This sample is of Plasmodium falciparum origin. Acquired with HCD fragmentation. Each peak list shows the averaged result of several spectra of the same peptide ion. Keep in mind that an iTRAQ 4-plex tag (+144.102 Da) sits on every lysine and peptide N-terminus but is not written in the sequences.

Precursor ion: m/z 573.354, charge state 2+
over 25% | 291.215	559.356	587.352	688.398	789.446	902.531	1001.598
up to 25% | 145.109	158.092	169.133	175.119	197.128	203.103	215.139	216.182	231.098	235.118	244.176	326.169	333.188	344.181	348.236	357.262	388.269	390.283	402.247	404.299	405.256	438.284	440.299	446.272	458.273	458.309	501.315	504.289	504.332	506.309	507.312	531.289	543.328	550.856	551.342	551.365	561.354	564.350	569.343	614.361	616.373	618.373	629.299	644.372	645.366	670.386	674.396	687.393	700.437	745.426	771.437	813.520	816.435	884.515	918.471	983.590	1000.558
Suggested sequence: VLTEIIASR [very high, 99%]
Modified residues: only the fixed ones
Molecular formula: C48[13C]3H92N13[15N]O15
Identified fragments: 145.11 [intact tag] | 158.09 [y1-NH3] | 175.12 [y1] | 197.13 [internal LT-H2O] | 203.10 [internal TE-CO] | 215.14 [internal LT] | 216.18 [a1] | 231.10 [internal TE] | 244.18 [b1] | 326.17 [internal LTE-H2O] | 333.19 [y3] | 344.18 [internal LTE] | 357.26 [b2] | 440.30 [b3-H2O] | 446.27 [y4] | 458.31 [b3] | 559.36 [y5] | 564.35 [precursor-H2O++] | 569.34 [b4-H2O] | 587.35 [b4] | 670.39 [y6-H2O] | 688.40 [y6] | 700.44 [b5] | 771.44 [y7-H2O] | 789.45 [y7] | 813.52 [b6] | 884.52 [y8-H2O] | 902.53 [y8]